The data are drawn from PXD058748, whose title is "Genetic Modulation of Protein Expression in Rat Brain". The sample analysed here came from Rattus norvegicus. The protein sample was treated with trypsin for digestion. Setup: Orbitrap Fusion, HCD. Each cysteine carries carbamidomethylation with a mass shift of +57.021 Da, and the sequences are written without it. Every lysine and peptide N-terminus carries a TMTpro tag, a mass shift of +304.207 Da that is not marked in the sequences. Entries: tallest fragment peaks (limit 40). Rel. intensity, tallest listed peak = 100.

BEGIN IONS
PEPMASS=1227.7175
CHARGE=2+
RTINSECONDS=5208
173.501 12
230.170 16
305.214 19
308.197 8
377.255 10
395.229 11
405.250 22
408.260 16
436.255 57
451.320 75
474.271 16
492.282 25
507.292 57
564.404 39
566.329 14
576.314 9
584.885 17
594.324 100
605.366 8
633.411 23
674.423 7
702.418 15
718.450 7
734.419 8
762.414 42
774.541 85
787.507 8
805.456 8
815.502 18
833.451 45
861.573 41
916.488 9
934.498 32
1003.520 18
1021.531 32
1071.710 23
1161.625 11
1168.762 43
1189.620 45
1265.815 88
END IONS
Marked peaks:
y1: 451.320
y2: 564.404
y4: 774.541
y5: 861.573
y7: 1071.710
y8: 1168.762
y9: 1265.815
y9^2: 633.411
b1: 436.255
b2: 507.292
b3: 594.324
b5: 762.414
b6: 833.451
b7: 934.498
b8: 1021.531
b10: 1189.620
b3-H2O: 576.314
b7-H2O: 916.488
b8-H2O: 1003.520
a1: 408.260
a3: 566.329
a5: 734.419
a6: 805.456
a10: 1161.625
int(PPI): 308.197
int(PPIS): 395.229
int(PPPI): 405.250
int(PPPIS): 492.282
int(PPISPI): 605.366
tag ion: 305.214
Likeliest peptide: MASPAATSPAPPPISPIIK (0.99)
Monoisotopic mass: 2453.4213 Da
Explained intensity: 89%
From protein: Cdc42 effector protein 1 (Cdc42ep1, A1A5P0)
Position in protein: 99-117
Species: Rattus norvegicus
Measured neutral mass: 2453.420 Da